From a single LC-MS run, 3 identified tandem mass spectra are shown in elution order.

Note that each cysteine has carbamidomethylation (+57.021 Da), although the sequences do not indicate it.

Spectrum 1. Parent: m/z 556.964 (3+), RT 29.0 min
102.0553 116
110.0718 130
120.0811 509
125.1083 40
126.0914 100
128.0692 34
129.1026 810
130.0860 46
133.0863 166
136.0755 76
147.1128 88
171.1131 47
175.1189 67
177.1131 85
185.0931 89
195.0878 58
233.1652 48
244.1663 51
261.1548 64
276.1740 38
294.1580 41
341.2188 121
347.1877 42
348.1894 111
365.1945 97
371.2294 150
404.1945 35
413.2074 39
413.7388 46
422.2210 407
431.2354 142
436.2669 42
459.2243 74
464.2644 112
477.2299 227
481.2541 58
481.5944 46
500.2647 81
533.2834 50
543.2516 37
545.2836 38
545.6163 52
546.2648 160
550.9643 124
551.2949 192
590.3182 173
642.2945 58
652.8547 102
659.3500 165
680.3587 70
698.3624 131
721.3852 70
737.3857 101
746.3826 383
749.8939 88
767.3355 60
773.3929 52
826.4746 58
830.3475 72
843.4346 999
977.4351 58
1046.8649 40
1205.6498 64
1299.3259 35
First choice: (+42.01)-KGHVSFKPSLDQQR, very strong
Explained intensity: 57% | Observed mass: 1667.870 Da
Peak identities: 110.0718 [immonium H], 120.0811 [immonium F], 171.1131 [b1], 175.1189 [y1], 185.0931 [internal PS], 195.0878 [internal GH], 276.1740 [internal FK], 294.1580 [internal GHV], 347.1877 [b3-H2O], 365.1945 [b3], 413.2074 [internal PSLD], 413.7388 [b7^2], 422.2210 [y7^2], 431.2354 [y3], 436.2669 [a4], 464.2644 [b4], 481.2541 [y12^3], 500.2647 [y13^3], 533.2834 [b5-H2O], 546.2648 [y4], 550.9643 [prec-H2O^3], 551.2949 [b5], 652.8547 [y11^2], 659.3500 [y5], 680.3587 [b6-H2O], 698.3624 [b6], 721.3852 [y12^2], 746.3826 [y6], 749.8939 [y13^2], 843.4346 [y7]

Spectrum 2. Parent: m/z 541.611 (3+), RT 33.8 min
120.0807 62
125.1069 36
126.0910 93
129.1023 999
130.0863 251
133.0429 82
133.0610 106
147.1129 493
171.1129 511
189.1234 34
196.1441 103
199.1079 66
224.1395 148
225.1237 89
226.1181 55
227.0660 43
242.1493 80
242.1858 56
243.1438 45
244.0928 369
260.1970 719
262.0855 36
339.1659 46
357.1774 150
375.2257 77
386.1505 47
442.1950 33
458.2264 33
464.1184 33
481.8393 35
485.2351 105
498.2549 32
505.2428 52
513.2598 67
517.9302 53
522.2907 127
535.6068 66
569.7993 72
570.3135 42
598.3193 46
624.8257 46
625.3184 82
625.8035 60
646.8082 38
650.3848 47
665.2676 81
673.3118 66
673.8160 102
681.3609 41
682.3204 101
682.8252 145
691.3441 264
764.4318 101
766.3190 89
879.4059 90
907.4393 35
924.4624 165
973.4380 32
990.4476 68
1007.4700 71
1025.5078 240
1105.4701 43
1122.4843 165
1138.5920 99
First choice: (+42.01)-AKDQLTCNKFDLK, very strong
Explained intensity: 74% | Observed mass: 1621.811 Da
Peak identities: 120.0807 [immonium F], 129.1023 [y1-H2O], 130.0863 [y1-NH3], 133.0429 [immonium C(cam)], 147.1129 [y1], 224.1395 [b2-H2O], 225.1237 [b2-NH3], 242.1493 [b2], 242.1858 [y2-H2O], 243.1438 [internal NK], 244.0928 [internal DQ], 260.1970 [y2], 262.0855 [internal TC], 339.1659 [b3-H2O], 357.1774 [b3], 375.2257 [y3], 458.2264 [internal DQLT], 485.2351 [b4], 505.2428 [internal NKFD], 513.2598 [y8^2], 522.2907 [y4], 535.6068 [prec-H2O^3], 569.7993 [y9^2], 598.3193 [b5], 624.8257 [y10-H2O^2], 625.3184 [y10-NH3^2], 650.3848 [y5], 673.3118 [b11-H2O^2], 673.8160 [b11-H2O^2+i], 681.3609 [b6-H2O], 682.3204 [b11^2], 682.8252 [y11-NH3^2], 691.3441 [y11^2], 764.4318 [y6], 907.4393 [y7-NH3], 924.4624 [y7], 973.4380 [b8], 1025.5078 [y8], 1138.5920 [y9]

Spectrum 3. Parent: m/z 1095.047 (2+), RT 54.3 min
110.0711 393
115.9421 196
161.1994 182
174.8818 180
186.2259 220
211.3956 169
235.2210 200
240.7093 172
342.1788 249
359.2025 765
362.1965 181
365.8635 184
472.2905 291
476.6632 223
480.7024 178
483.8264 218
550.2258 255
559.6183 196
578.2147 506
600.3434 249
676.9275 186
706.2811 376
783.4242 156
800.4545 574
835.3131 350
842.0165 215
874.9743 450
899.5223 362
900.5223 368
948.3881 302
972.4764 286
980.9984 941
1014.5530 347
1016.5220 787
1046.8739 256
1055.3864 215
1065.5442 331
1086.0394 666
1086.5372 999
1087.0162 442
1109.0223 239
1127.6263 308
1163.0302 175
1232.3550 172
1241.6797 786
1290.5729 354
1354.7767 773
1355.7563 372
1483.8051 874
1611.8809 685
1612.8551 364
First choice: (+42.01)-DAPDHQELNLDVSLQLPSR, very strong
Explained intensity: 71% | Observed mass: 2188.079 Da
Peak identities: 110.0711 [immonium H], 342.1788 [y3-NH3], 359.2025 [y3], 472.2905 [y4], 550.2258 [a5], 578.2147 [b5], 600.3434 [y5], 706.2811 [b6], 783.4242 [y7-NH3], 800.4545 [y7], 835.3131 [b7], 874.9743 [y15^2], 899.5223 [y8], 900.5223 [y8+i], 948.3881 [b8], 972.4764 [y17-NH3^2], 980.9984 [y17^2], 1014.5530 [y9], 1016.5220 [y18^2], 1086.0394 [prec-H2O^2], 1086.5372 [prec-NH3^2], 1127.6263 [y10], 1241.6797 [y11], 1290.5729 [b11], 1354.7767 [y12], 1483.8051 [y13], 1611.8809 [y14]

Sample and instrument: The specimen is from Homo sapiens. The protease used was trypsin. Fragmented using HCD.